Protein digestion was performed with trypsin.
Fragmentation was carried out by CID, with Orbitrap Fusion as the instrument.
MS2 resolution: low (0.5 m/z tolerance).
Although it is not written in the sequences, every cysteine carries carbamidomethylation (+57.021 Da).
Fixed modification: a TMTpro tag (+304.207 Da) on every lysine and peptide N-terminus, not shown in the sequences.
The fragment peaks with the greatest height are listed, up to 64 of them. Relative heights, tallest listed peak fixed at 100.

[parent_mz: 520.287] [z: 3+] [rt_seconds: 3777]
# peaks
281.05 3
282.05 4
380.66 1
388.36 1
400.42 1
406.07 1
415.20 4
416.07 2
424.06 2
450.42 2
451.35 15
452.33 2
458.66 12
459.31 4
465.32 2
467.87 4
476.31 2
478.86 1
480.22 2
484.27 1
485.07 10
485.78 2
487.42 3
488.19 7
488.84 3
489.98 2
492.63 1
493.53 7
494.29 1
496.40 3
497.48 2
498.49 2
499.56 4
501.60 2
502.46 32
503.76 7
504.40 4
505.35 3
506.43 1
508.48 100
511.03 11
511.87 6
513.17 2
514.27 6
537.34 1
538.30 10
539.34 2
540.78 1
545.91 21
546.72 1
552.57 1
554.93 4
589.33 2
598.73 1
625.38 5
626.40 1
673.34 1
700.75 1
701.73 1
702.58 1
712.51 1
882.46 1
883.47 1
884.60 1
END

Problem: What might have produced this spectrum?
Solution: APAESSSSSK [near certain, 99%]

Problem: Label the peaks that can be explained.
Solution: y1 at 451.35 | y1 M+1 at 452.33 | b7-H2O^2 at 458.66 | b7^2 at 467.87 | b8-H2O^2 at 502.46 | y7^2 at 508.48 | b8^2 at 511.03 | y2 at 538.30 | y2 M+1 at 539.34 | b9-H2O^2 at 545.91 | b9^2 at 554.93 | y3 at 625.38 | y3 M+1 at 626.40